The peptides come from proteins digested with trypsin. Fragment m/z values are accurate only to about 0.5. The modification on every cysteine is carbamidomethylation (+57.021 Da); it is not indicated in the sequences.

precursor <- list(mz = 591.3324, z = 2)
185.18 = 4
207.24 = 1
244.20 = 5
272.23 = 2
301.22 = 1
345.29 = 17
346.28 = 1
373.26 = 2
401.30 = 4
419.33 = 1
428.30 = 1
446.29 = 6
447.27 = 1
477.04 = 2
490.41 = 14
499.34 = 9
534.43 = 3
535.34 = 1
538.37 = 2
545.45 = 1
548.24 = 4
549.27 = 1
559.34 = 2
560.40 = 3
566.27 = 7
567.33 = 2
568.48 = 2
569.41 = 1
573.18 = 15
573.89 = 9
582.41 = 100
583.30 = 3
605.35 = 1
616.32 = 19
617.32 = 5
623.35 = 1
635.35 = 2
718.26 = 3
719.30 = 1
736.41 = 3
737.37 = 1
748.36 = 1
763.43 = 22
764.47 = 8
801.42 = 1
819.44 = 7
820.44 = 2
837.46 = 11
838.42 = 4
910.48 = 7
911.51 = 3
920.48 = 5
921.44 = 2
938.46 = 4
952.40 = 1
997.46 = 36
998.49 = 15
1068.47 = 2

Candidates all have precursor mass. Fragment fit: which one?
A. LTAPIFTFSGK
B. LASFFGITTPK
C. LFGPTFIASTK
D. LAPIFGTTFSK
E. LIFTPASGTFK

Option B: LASFFGITTPK. Matching b and y ions: 2 for A, 19 for B, 3 for C, 7 for D and 2 for E.

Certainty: 99%
Peak identities: p-H2O++ (582.41), y9 (997.46), y7 (763.43), y6 (616.32), y3 (345.29), y9 M+1 (998.49), y9-H2O++ (490.41), b8 (837.46), y9++ (499.34), y7 M+1 (764.47), b8-H2O (819.44), b5 (566.27), y4 (446.29), b9-H2O (920.48), y6 M+1 (617.32), b5-H2O (548.24), b4-H2O (401.30), b2 (185.18), b8 M+1 (838.42), b9 (938.46), b7 (736.41), y5 (559.34), a5 (538.37), y10 (1068.47), b5 M+1 (567.33), y7-H2O++ (373.26), b9-H2O M+1 (921.44), b6 (623.35), y4 M+1 (447.27), b5-H2O M+1 (549.27), b7 M+1 (737.37)